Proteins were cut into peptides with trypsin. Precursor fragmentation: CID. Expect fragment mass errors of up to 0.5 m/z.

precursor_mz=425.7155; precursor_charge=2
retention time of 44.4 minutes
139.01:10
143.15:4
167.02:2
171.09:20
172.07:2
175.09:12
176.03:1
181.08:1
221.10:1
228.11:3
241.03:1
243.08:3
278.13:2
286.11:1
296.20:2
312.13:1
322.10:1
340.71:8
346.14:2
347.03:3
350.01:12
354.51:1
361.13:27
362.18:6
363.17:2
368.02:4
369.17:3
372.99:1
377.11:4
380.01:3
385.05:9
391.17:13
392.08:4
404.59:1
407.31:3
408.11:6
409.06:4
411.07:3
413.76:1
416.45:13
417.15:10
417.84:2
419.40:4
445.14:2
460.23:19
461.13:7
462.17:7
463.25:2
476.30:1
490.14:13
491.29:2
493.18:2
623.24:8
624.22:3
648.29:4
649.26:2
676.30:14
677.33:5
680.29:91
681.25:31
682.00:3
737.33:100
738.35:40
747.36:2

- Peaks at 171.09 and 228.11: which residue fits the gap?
  The interval measures 57.02 and matches glycine (G), residue mass 57.02.

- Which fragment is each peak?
  175.09 -> y1+ +R | 361.13 -> y2+ +W | 460.23 -> y3+ +V | 623.24 -> y4+ +M(diox) | 680.29 -> y5+ +G | 340.71 -> y5++ | 737.33 -> y6+ +G | 171.09 -> b2+ +LG | 228.11 -> b3+ +G | 391.17 -> b4+ +M(diox) | 490.14 -> b5+ +V | 676.30 -> b6+ +W | 143.15 -> a2+ | 462.17 -> a5+ | 648.29 -> a6+ | 416.45 -> prec-H2O++ | 362.18 -> y2+ iso1 | 392.08 -> b4+ iso1 | 461.13 -> y3+ iso1 | 491.29 -> b5+ iso1 | 624.22 -> y4+ iso1 | 677.33 -> b6+ iso1 | 681.25 -> y5+ iso1 | 738.35 -> y6+ iso1

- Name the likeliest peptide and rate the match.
  LGGM(diox)VWR
Est. probability: 0.90

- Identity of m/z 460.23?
  Ion y3+ is the peak at m/z 460.23: the last 3 residues (VWR), charge 1+.

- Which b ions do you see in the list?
  b2, b3, b4, b5 and b6.

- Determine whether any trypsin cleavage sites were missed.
  Zero.

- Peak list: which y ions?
  y1, y2, y3, y4, y5 and y6.